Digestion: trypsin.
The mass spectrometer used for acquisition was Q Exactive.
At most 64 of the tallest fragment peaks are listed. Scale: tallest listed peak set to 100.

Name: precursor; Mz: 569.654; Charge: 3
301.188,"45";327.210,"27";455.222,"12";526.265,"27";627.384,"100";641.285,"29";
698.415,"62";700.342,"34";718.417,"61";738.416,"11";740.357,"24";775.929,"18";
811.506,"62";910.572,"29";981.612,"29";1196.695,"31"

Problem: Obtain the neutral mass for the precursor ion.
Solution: It is 1705.940 Da, since (m/z − 1.00728) × 3 gives that value.

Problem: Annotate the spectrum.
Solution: 301.188 is y3, 455.222 is internal PAASQ, 526.265 is internal PAASQA, 627.384 is y6, 698.415 is y7, 718.417 is y15++, 775.929 is y16++, 811.506 is y8, 910.572 is y9, 981.612 is y10, 1196.695 is y12

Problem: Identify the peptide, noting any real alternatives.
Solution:
- GVDPAASQAVLAPTKPGK - high, 99%

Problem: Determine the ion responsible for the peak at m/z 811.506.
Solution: The annotation at m/z 811.506 is y8, which stands for the last 8 residues (LAPTKPGK), charge 1+.

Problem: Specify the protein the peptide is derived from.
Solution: Translation initiation factor IF-2, chloroplastic (At1g17220, Q9SHI1), residues 327 to 344; the same sequence is also encoded elsewhere (other genes: 1).

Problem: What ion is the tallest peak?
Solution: The m/z 627.384 peak is y6, meaning the last 6 residues (PTKPGK), charge 1+.